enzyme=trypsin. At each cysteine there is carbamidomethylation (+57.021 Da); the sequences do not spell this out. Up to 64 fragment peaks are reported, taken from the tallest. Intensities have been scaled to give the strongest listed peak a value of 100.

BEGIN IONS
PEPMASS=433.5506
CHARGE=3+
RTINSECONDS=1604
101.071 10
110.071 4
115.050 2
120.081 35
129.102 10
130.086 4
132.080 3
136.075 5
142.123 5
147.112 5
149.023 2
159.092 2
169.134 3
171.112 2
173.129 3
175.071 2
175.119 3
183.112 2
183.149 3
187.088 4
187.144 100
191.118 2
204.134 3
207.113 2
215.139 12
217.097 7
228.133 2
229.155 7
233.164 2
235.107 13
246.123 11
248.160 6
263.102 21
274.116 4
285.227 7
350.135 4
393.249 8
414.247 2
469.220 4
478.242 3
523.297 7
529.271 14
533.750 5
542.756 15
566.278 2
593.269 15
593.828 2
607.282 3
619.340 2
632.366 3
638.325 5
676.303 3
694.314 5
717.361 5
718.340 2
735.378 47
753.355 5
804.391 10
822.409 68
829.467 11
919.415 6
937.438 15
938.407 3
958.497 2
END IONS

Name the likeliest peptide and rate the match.
TIFDSPDRYGK - confident, 99%

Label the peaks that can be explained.
120.081 [immonium F]; 129.102 [y1-18]; 130.086 [y1-17]; 136.075 [immonium Y]; 147.112 [y1]; 187.144 [a2]; 204.134 [y2]; 215.139 [b2]; 235.107 [FD-28 internal]; 263.102 [FD internal]; 350.135 [FDS internal]; 469.220 [y8^2]; 523.297 [y4]; 533.750 [y9-18^2]; 542.756 [y9^2]; 638.325 [y5]; 717.361 [y6-18]; 735.378 [y6]; 804.391 [y7-18]; 822.409 [y7]; 937.438 [y8]

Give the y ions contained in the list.
y1, y2, y4, y5, y6, y7, y8 and y9.

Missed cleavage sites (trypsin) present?
Yes: after R8 (1 in all).

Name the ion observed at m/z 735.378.
The peak at m/z 735.378 is y6: the last 6 residues (PDRYGK), charge 1+.

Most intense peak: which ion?
The peak at m/z 187.144 is the ion a2, which here means the first 2 residues (TI), charge 1+, minus CO.